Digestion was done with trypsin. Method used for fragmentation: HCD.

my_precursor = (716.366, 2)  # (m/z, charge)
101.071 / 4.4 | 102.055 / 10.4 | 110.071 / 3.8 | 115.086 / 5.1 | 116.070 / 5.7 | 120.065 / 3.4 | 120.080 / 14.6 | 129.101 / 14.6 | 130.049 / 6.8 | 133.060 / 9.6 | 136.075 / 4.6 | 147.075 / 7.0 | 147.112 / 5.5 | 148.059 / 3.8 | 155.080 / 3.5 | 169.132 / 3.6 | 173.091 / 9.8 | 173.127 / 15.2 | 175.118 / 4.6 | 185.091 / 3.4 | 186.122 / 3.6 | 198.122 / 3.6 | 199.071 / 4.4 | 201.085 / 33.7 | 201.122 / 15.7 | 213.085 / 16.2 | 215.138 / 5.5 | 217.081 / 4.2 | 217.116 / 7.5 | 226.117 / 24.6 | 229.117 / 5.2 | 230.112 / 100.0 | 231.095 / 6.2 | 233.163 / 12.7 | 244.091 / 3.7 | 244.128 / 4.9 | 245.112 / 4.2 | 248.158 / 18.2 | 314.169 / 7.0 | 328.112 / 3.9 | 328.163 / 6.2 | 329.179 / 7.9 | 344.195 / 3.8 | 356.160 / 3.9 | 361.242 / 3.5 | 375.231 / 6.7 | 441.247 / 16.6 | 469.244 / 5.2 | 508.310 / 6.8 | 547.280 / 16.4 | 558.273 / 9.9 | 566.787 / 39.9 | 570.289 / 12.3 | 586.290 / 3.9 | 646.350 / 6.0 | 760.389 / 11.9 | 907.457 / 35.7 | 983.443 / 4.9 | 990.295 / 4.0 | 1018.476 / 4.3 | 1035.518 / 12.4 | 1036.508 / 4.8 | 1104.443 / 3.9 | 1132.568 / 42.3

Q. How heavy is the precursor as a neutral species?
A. 1430.717 Da, obtained as 2 × (m/z − 1.00728).

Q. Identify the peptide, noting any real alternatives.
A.
- AEVPQFNVGDTVR, probability 0.99

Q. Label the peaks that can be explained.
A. y10 = 1132.568 | y10^2 = 566.787 | y8 = 907.457 | b2 = 201.085 | y5 = 547.280 | imm(F) = 120.080 | y9 = 1035.518 | y7 = 760.389 | imm(E) = 102.055 | y10-NH3^2 = 558.273 | a2 = 173.091 | y3 = 375.231 | y6 = 646.350 | y1 = 175.118 | imm(Q) = 101.071 | int PQFNV = 586.290

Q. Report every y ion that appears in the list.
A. y1, y3, y5, y6, y7, y8, y9 and y10.

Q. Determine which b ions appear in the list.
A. b2.